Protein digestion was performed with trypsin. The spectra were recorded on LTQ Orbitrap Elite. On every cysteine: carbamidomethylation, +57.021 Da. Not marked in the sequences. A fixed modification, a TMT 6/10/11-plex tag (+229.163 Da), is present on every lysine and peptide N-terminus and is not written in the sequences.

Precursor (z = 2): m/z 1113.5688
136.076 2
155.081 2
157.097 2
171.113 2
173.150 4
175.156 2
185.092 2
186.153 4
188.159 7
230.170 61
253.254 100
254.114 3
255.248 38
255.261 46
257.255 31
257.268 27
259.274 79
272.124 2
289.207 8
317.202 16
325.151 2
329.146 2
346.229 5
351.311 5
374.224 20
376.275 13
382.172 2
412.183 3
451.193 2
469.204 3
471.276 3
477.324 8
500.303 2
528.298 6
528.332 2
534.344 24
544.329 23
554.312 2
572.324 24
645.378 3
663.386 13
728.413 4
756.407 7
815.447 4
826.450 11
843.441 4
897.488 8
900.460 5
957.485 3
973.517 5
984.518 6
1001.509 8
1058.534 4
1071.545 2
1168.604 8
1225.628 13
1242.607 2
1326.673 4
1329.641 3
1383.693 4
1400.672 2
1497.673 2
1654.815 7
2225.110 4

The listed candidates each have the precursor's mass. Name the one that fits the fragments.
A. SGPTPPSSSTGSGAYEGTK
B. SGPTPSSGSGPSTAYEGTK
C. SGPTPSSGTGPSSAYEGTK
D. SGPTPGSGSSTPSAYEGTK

Chosen: C (SGPTPSSGTGPSSAYEGTK). Matches among the b and y ions: 13 for A, 18 for B, 25 for C and 16 for D.

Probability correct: 0.99
Explained peaks: 230.170 whole tag | 534.344 y3 | 572.324 b4 | 544.329 a4 | 374.224 b2 | 317.202 b1 | 1225.628 y10 | 376.275 y1 | 663.386 y4 | 826.450 y5 | 477.324 y2 | 1168.604 y9 | 289.207 a1 | 897.488 y6 | 1001.509 b9 | 1654.815 y15 | 756.407 b6 | 984.518 y7 | 973.517 a9 | 346.229 a2 | 900.460 b8 | 728.413 a6 | 1058.534 b10 | 1383.693 y12 | 1326.673 y11 | 815.447 a7 | 843.441 b7 | 471.276 b3 | 1329.641 b13 | 254.114 int. PSS-H2O | 645.378 y4-H2O | 554.312 b4-H2O | 1400.672 b14 | 329.146 int. PSSG | 136.076 imm. Y | 1242.607 b12 | 1071.545 y8 | 272.124 int. PSS